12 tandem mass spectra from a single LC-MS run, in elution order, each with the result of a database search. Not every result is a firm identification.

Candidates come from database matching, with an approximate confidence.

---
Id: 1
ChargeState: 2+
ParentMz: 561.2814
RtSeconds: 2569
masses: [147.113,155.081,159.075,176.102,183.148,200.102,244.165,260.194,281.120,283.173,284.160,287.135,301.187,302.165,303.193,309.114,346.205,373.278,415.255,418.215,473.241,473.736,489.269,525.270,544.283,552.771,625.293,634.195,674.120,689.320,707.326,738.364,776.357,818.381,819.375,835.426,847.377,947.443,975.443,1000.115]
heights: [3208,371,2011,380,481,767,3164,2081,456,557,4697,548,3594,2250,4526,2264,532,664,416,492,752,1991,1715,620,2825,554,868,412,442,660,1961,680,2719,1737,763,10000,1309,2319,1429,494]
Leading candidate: SAQPLAADAQK and a sodium ion in place of a proton (+21.982 Da), position not fixed by the fragments (confidence 90%)
From protein: ATP synthase subunit delta (atpH, Q6MGM4)
Taxon: Bdellovibrio bacteriovorus
Precursor neutral mass: 1120.548 Da
Peak labels:
ion	m/z
y1	147.11
b2	159.08
AQ internal	200.10
b3	287.14
y3	346.21
y8(2+)	418.22
y9-H2O(2+)	473.24
y9-NH3(2+)	473.74
prec-NH3(2+)	552.77
y6	625.29
y7	738.36
b8	776.36
y8-NH3	818.38
y8	835.43
b9	847.38
b10	975.44

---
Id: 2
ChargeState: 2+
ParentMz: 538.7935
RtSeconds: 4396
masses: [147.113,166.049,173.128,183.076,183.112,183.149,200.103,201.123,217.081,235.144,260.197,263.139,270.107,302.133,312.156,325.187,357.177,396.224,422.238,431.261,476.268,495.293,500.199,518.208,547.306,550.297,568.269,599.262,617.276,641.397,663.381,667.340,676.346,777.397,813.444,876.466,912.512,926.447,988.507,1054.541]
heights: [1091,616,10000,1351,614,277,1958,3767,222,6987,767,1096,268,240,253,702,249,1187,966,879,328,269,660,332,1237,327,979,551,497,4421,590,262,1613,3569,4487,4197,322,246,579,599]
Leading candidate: YVGDPINAVK isolated at M+1 (confidence 99%)
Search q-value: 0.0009
From protein: imidazole glycerol-phosphate synthase (hisF, Q6MME3)
Taxon: Bdellovibrio bacteriovorus
Precursor neutral mass: 1075.572 Da (M+1 peak)
Peak labels:
ion	m/z
y1	147.11
a2	235.14
b2	263.14
GDP internal	270.11
PIN internal	325.19
PINA internal	396.22
y4	431.26
PINAV internal	495.29
y6	641.40
y8	813.44
y9	912.51

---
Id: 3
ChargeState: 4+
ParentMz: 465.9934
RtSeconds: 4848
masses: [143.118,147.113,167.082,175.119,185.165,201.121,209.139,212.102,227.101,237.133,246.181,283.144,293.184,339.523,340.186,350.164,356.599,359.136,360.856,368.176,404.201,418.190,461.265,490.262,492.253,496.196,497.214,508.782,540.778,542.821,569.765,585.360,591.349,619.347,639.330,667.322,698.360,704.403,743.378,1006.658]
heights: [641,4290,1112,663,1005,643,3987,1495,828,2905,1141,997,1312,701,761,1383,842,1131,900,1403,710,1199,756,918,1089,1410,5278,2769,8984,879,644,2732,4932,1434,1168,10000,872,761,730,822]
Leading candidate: HVMELGIPNM(+15.99)HPELVK isolated at M+1 (confidence 99%)
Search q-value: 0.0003
From protein: Ribonuclease Y 1 (rny1, Q6MNQ3)
Taxon: Bdellovibrio bacteriovorus
Precursor neutral mass: 1859.944 Da (M+1 peak)
Peak labels:
ion	m/z
y1	147.11
a2	209.14
PN internal	212.10
PE internal	227.10
b2	237.13
y2	246.18
y5(2+)	293.18
PEL internal	340.19
b3-H2O	350.16
PNM(+15.99) internal	359.14
y9(3+)	360.86
b3	368.18
y8(2+)	492.25
PNM(+15.99)H internal	496.20
b4	497.21
y9-CH4SO(2+)	508.78
y9(2+)	540.78
b10(2+)	569.77
y5	585.36
a6	639.33
b6	667.32
y6-H2O	704.40

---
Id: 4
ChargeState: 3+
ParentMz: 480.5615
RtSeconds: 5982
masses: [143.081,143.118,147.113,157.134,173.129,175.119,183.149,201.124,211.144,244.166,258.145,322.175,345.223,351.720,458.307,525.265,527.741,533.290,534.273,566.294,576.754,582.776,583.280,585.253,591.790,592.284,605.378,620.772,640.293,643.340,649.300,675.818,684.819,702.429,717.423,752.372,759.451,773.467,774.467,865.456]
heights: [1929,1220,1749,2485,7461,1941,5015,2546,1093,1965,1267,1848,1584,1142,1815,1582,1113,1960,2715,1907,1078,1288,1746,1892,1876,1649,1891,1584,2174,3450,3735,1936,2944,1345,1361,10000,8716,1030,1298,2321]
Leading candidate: AADDAAGLAISEGLK and a calcium ion in place of two protons (+37.947 Da), position not fixed by the fragments (confidence 40%); else none of these (confidence 60%)
Precursor neutral mass: 1438.663 Da
Peak labels:
ion	m/z
b2	143.08
y1	147.11
y5-H2O(2+)	258.15
y5	533.29
y12-H2O(2+)	582.78
y12-H2O(2+) iso1	583.28
y12(2+)	591.79
y13-H2O(2+)	640.29
y13(2+)	649.30
y14-H2O(2+)	675.82
y14(2+)	684.82

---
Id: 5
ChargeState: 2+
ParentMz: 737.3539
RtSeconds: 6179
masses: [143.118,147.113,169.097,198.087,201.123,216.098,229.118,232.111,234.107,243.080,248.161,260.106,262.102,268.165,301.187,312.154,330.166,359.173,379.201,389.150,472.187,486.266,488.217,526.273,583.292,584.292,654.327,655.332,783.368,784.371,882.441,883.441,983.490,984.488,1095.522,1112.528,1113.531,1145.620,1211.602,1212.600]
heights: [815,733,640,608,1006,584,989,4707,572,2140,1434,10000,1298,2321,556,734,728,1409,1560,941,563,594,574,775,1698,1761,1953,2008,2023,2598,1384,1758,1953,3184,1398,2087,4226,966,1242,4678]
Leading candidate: VC(+57.02)VETVEAGFMTK isolated at M+3 (confidence 99%)
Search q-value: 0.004
Precursor neutral mass: 1472.693 Da (M+3 peak)
Peak labels:
ion	m/z
y1	147.11
TV internal	201.12
VE internal	229.12
a2	232.11
y2	248.16
b2	260.11
VET-H2O internal	312.15
VET internal	330.17
b3	359.17
y3	379.20
C(+57.02)VE internal	389.15
b4	488.22
y4	526.27
y5	583.29
y5 iso1	584.29
y6	654.33
y6 iso1	655.33
y7	783.37
y7 iso1	784.37
y8	882.44
y8 iso1	883.44
y9	983.49
y9 iso1	984.49
y10	1112.53
y10 iso1	1113.53
y11	1211.60
y11 iso1	1212.60

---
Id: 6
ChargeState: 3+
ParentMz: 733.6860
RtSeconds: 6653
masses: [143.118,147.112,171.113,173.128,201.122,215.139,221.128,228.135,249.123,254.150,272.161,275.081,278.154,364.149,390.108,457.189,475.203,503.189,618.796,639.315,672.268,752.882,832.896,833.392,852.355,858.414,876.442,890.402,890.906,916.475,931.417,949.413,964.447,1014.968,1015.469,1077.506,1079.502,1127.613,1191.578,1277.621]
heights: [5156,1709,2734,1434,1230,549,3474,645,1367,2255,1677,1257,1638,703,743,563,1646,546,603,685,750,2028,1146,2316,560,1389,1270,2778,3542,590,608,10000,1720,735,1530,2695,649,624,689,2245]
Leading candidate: GLTFDC(+57.02)GGISIKPGAGMEEMK isolated at M+1 (confidence 99%)
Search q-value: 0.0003
From protein: Probable cytosol aminopeptidase (pepA, Q6MH10)
Taxon: Bdellovibrio bacteriovorus
Precursor neutral mass: 2198.036 Da (M+1 peak)
Peak labels:
ion	m/z
a2	143.12
y1	147.11
b2	171.11
IS-CO internal	173.13
IS internal	201.12
LT internal	215.14
TF-CO internal	221.13
GGI internal	228.14
TF internal	249.12
b3-H2O	254.15
b3	272.16
C(+57.02)GG internal	275.08
y2	278.15
TFD internal	364.15
DC(+57.02)GG internal	390.11
y9(2+)	475.20
y12(2+)	639.32
y15(2+)	752.88
y16(2+)	832.90
y16(2+) iso1	833.39
y8	852.36
y17(2+)	890.40
y17(2+) iso1	890.91
y9	949.41
y10	1077.51
y12	1277.62

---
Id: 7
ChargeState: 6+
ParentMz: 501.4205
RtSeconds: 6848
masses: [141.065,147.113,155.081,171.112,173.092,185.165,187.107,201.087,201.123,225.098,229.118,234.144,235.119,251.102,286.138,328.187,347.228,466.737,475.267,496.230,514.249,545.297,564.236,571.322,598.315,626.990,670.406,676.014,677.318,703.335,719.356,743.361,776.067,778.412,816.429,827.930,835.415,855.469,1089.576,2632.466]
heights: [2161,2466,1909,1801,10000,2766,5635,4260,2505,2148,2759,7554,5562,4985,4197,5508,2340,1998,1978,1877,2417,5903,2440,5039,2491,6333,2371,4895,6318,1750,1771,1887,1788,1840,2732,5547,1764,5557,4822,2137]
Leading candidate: ADVLDYVAEFSHVESLHPHNAVSHISK isolated at M+2 (confidence 99%)
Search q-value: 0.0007
From protein: GTP cyclohydrolase FolE2 (folE2, Q6MKE9)
Taxon: Bdellovibrio bacteriovorus
Precursor neutral mass: 3002.479 Da (M+2 peak)
Peak labels:
ion	m/z
y1	147.11
VA internal	171.11
AE-CO internal	173.09
VS internal	187.11
AE internal	201.09
SL internal	201.12
SH internal	225.10
LD internal	229.12
y2	234.14
HP internal	235.12
b3	286.14
DVL internal	328.19
y3	347.23
b5	514.25
y10(2+)	545.30
y5	571.32
y17(3+)	626.99
y18(3+)	676.01
b6	677.32
y14(2+)	778.41
y15(2+)	827.93
y8	855.47
y10	1089.58

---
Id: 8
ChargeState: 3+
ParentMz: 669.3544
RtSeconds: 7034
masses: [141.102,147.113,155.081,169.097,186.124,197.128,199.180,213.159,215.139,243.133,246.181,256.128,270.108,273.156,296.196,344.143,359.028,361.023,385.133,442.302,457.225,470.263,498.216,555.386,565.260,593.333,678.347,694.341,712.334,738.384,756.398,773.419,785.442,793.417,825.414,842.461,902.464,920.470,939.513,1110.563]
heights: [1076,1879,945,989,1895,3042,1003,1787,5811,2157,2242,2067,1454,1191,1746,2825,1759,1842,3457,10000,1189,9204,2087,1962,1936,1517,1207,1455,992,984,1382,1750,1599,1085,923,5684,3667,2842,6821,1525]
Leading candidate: ELLSK(+57.02)YEFPGDDIPVVK (confidence 70%); else none of these (confidence 30%)
Precursor neutral mass: 2005.041 Da
Peak labels:
ion	m/z
y1	147.11
PG internal	155.08
PV internal	197.13
a2	215.14
b2	243.13
y2	246.18
PGD internal	270.11
SK(+57.02) internal	273.16
PVV internal	296.20
DDI internal	344.14
PGDD internal	385.13
y4	442.30
y9(2+)	470.26
PGDDI internal	498.22
y5	555.39
SK(+57.02)YE internal	565.26
b6-H2O	773.42
y7	785.44
y8	842.46
b7-H2O	902.46
b7	920.47
y9	939.51

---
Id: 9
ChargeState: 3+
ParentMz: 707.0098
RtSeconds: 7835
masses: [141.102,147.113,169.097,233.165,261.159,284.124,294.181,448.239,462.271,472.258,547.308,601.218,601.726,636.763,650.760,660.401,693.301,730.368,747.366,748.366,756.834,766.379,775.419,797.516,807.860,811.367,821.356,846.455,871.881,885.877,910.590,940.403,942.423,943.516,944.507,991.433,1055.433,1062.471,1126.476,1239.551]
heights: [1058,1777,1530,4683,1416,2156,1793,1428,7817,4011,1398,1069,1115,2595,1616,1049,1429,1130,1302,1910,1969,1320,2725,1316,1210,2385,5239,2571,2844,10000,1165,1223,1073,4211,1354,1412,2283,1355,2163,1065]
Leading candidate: FITTMTAILADESM(+15.99)DPAFK isolated at M+1 (confidence 99%)
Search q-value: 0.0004
From protein: Aminopeptidase N (pepN, Q6MK88)
Taxon: Bdellovibrio bacteriovorus
Precursor neutral mass: 2118.008 Da (M+1 peak)
Peak labels:
ion	m/z
y1	147.11
a2	233.17
b2	261.16
DPA internal	284.12
y2	294.18
y4	462.27
y7-CH4SO	747.37
b7-H2O	748.37
b7	766.38
y7	811.37
y8	940.40
y9-CH4SO	991.43
y9	1055.43
y10-CH4SO	1062.47
y10	1126.48
y11	1239.55

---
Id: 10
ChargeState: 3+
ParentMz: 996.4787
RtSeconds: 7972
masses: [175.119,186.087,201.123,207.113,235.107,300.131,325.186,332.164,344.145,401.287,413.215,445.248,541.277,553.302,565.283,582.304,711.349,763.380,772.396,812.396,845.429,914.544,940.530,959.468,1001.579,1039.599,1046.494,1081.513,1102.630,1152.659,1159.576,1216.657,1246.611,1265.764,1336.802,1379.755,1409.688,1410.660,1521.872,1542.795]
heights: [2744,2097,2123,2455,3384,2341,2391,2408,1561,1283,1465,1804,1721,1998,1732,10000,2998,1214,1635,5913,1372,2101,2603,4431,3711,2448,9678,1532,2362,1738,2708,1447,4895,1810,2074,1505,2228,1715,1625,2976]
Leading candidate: GQNLGASLNLSNTGSYYSLSFTEPYFR isolated at M+1 (confidence 90%)
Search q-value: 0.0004
From protein: Outer membrane protein assembly factor BamA (B9G79_11370, A0A1Z3N9I4)
Taxon: Bdellovibrio bacteriovorus
Precursor neutral mass: 2986.414 Da (M+1 peak)
Peak labels:
ion	m/z
y1	175.12
b2	186.09
SL internal	201.12
SF-CO internal	207.11
SF internal	235.11
b3	300.13
b4	413.22
b6	541.28
y4-NH3	565.28
y4	582.30
y5	711.35
y6	812.40
y7	959.47
y8	1046.49
y9	1159.58
y10	1246.61
y11	1409.69

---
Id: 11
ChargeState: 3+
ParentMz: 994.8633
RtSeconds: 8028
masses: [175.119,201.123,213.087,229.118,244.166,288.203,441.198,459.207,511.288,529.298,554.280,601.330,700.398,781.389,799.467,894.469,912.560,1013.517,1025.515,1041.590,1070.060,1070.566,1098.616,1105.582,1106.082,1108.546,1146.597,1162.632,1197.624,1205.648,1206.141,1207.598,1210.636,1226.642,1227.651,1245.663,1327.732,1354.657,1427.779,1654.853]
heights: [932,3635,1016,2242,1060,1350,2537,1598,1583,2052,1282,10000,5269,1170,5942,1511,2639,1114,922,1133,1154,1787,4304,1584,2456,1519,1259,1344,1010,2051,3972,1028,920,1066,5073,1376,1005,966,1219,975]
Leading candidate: VSIQTPPGSGASLNLMTVEGEIVVPSELR isolated at M+2 (confidence 90%)
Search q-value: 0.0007
From protein: DUF4097 domain-containing protein (B9G79_08675, A0A1Z3N850)
Taxon: Bdellovibrio bacteriovorus
Precursor neutral mass: 2981.568 Da (M+2 peak)
Peak labels:
ion	m/z
y1	175.12
SI internal	201.12
VE internal	229.12
y2	288.20
b5-H2O	511.29
b5	529.30
y5	601.33
y6	700.40
y7	799.47
y26(3+)	894.47
y8	912.56
y9	1041.59
y10	1098.62
y11-NH3	1210.64
y24(2+)	1226.64
y11	1227.65
y13	1427.78
b17	1654.85

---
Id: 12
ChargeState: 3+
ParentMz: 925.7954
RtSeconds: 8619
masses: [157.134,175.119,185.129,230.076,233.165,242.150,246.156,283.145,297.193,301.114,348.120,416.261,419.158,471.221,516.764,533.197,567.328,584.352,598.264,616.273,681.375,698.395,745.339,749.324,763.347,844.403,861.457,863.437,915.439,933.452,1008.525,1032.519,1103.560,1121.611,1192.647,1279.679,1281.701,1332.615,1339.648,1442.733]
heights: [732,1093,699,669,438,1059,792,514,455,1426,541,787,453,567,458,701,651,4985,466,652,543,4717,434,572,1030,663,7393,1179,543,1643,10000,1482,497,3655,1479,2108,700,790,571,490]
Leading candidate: ALGMGDAFVAVANDYSAIFYNPAGLAR isolated at M+1 (confidence 99%)
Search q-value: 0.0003
Precursor neutral mass: 2774.364 Da (M+1 peak)
Peak labels:
ion	m/z
a2	157.13
y1	175.12
b2	185.13
ND internal	230.08
b3	242.15
y2	246.16
AND internal	301.11
y4	416.26
y6-NH3	567.33
y6	584.35
b7-H2O	598.26
b7	616.27
y7	698.40
b8-H2O	745.34
b8	763.35
b9-H2O	844.40
y8	861.46
b10-H2O	915.44
b10	933.45
y9	1008.53
b11	1032.52
b12	1103.56
y10	1121.61
y11	1192.65
y12	1279.68
b14	1332.62
y13	1442.73

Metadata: Recorded for this sample: organism: Bdellovibrio bacteriovorus; material: cells; extract: whole cell extract; method: Q Exactive, HCD, 120 min gradient. Proteins were proteolysed with trypsin. Fragmentation technique: HCD.